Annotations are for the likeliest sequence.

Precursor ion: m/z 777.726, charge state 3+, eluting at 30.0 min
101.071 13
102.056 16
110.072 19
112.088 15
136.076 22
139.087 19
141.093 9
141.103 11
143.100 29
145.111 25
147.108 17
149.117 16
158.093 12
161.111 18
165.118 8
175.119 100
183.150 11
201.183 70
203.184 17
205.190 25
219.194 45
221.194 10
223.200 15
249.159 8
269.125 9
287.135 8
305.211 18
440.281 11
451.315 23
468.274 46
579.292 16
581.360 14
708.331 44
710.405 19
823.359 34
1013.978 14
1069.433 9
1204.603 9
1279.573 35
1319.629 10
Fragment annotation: 175.119 is y1 +R; 579.292 is y4 +QFE; 708.331 is y5 +E; 823.359 is y6 +D; 1069.433 is y8 +MD; 1279.573 is y10 +PL; 468.274 is b1 +[iTRAQ8plex]-Y; 581.360 is b2 +L; 710.405 is b3 +E; 158.093 is y1-NH3; 287.135 is y2-NH3; 440.281 is a1; 101.071 is imm Q; 102.056 is imm E; 112.088 is imm R-NH3; 136.076 is imm Y; 305.211 is intact tag
Top hit: [iTRAQ8plex]-YLESVRPLMDDEQFER
Confidence in the match: 0.99
Calculated mass: 2330.1520 Da; Backbone bonds with an ion: 9 of 15; Residues the ladder does not order: S4-R6, P7-L8, M9-D10, Q13-E15

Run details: Sample from Acanthochromis polyacanthus. Proteins were proteolysed with trypsin. Data were collected on Q Exactive HF.